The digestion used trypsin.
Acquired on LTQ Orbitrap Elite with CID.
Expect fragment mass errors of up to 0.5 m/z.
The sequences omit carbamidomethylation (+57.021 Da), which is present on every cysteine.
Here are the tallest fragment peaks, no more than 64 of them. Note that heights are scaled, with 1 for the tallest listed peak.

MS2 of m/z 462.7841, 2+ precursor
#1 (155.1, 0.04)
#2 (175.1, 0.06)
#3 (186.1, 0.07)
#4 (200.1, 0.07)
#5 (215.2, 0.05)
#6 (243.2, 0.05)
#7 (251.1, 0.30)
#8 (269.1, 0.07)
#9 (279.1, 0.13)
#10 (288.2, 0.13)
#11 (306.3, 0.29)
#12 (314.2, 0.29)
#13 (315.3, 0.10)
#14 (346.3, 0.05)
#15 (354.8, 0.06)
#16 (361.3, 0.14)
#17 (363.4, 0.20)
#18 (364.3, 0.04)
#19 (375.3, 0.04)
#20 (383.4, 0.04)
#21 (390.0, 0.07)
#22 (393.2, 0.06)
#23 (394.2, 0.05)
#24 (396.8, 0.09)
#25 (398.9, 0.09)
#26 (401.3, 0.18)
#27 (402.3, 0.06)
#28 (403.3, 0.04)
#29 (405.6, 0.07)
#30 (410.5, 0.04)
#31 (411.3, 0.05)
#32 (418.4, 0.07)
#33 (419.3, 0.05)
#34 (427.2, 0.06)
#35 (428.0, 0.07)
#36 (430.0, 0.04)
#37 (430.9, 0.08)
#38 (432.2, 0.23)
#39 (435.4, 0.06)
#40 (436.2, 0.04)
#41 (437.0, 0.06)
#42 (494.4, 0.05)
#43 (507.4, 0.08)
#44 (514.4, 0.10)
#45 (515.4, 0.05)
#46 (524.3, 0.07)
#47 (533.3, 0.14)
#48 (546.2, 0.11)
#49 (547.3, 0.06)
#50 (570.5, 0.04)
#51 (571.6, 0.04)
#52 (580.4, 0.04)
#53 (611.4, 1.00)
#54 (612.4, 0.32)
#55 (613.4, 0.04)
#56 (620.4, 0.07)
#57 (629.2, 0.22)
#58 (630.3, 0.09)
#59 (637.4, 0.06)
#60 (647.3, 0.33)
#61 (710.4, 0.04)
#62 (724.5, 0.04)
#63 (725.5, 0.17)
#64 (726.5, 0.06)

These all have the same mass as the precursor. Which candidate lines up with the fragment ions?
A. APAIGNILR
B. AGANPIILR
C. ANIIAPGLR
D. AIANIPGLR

Option: B; peptide: AGANPIILR.

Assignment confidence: 99%
Peak annotations:
175.1,y1
200.1,b3
288.2,y2
306.3,y5^2
314.2,b4
363.4,y6^2
393.2,b5-H2O
398.9,y7^2
401.3,y3
402.3,y3 M+1
411.3,b5
507.4,b6-NH3
514.4,y4
524.3,b6
611.4,y5
612.4,y5 M+1
620.4,b7-NH3
637.4,b7
725.5,y6
726.5,y6 M+1